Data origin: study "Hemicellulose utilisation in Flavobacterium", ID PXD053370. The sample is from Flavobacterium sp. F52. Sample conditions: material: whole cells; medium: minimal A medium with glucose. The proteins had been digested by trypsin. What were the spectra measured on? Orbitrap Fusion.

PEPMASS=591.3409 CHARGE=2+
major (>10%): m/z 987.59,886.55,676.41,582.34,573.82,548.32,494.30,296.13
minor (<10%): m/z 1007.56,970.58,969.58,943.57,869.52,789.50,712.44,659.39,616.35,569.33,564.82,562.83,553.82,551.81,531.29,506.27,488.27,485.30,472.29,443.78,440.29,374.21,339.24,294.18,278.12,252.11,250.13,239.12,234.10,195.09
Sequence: GHTPIKPYLR
Estimated confidence: high, 99%
Modified residues: none
Elemental formula: C55H88N16O13
Monoisotopic mass: 1180.6717 Da
Precursor mass error: -3.7 ppm
Share of listed intensity explained: 88%
Backbone bonds with an ion: 7 of 9
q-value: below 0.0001
Neutral mass: 1180.667 Da
Interpreted peaks:
  278.12 b3-H2O
  296.13 b3
  339.24 internal-PIK
  374.21 internal-PYL
  440.29 internal-TPIK
  443.78 y7++
  485.30 y8-H2O++
  494.30 y8++
  506.27 b5
  531.29 y4-NH3
  548.32 y4
  553.82 y9-H2O++
  562.83 y9++
  582.34 prec-H2O++
  616.35 b6-H2O
  659.39 y5-NH3
  676.41 y5
  712.44 internal-PIKPYL
  789.50 y6
  869.52 y7-NH3
  886.55 y7
  969.58 y8-H2O
  970.58 y8-H2O M+1
  987.59 y8
  1007.56 b9